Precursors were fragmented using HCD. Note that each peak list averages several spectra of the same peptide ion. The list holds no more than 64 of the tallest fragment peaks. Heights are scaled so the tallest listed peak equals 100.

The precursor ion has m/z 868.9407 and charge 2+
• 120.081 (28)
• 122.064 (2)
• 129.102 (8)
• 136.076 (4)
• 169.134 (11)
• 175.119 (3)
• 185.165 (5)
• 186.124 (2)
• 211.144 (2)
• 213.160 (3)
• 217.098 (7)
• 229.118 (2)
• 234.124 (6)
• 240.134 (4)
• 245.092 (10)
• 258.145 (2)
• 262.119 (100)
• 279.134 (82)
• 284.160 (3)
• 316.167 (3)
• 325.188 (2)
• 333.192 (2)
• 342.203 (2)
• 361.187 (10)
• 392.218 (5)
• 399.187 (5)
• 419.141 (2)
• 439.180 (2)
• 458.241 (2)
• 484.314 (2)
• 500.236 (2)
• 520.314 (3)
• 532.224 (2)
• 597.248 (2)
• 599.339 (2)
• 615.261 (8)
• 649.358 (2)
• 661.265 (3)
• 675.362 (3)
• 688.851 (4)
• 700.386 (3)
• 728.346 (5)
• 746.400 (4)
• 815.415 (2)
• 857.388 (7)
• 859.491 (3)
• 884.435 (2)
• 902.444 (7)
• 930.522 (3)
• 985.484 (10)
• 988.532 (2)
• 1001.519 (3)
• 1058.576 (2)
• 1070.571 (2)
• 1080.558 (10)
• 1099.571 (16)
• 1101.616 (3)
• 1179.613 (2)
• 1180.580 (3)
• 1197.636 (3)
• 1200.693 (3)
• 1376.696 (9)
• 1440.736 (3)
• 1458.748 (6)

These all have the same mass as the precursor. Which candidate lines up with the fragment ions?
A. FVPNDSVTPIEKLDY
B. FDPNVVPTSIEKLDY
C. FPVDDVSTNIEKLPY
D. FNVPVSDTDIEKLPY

D (FNVPVSDTDIEKLPY).

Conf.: 0.99
Matched peaks: 120.081 [F immonium], 136.076 [Y immonium], 211.144 [int(LP)], 229.118 [int(DI)], 234.124 [a2], 240.134 [int(EK-H2O)], 245.092 [b2-NH3], 258.145 [int(EK)], 262.119 [b2], 279.134 [y2], 284.160 [int(PVS)], 333.192 [a3], 361.187 [b3], 392.218 [y3], 399.187 [int(PVSD)], 419.141 [int(SDTD)], 458.241 [b4], 484.314 [int(IEKL)], 500.236 [int(PVSDT)], 520.314 [y4], 615.261 [int(PVSDTD)], 649.358 [y5], 688.851 [y12++], 1180.580 [y10], 1376.696 [y12], 1440.736 [b13-H2O], 1458.748 [b13]